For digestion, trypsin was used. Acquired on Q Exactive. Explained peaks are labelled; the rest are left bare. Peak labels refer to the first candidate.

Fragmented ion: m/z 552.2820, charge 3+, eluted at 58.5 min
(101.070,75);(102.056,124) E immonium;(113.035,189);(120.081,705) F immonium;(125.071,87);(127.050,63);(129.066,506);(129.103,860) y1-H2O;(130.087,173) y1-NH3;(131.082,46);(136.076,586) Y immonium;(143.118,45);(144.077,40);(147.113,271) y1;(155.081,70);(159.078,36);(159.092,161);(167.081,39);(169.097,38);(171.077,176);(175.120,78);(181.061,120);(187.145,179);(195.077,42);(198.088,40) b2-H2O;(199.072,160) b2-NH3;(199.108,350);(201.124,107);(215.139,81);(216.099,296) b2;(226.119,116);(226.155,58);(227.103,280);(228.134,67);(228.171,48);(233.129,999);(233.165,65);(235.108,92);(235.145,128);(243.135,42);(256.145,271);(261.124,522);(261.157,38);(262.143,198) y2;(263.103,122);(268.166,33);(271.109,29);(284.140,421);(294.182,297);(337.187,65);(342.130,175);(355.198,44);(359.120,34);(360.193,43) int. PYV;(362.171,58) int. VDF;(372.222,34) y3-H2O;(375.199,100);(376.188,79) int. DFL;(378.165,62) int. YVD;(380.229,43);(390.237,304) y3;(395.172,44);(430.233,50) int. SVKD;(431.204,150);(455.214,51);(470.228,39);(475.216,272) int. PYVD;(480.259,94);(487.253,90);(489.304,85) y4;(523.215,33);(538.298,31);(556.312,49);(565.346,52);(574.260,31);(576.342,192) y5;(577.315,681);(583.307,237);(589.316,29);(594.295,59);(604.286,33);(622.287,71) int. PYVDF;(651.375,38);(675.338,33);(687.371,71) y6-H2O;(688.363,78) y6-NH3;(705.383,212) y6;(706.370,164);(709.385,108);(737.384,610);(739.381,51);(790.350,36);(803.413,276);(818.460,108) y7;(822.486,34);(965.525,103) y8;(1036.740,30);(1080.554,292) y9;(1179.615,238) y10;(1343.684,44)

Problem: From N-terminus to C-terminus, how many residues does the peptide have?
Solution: The peptide is 14 residues long.

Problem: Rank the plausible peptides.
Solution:
1. TNPYVDFLESVKDK - very strong, 99%
Looks chimeric with: KPEDLPGIPEPWFK, 3+, precursor 551.63. Ions: 226.155 = b2, 294.182 = y2, 355.198 = b3, 470.228 = b4, 480.259 = y3, 577.315 = y4, 583.307 = b5, 737.384 = b7, 803.413 = y6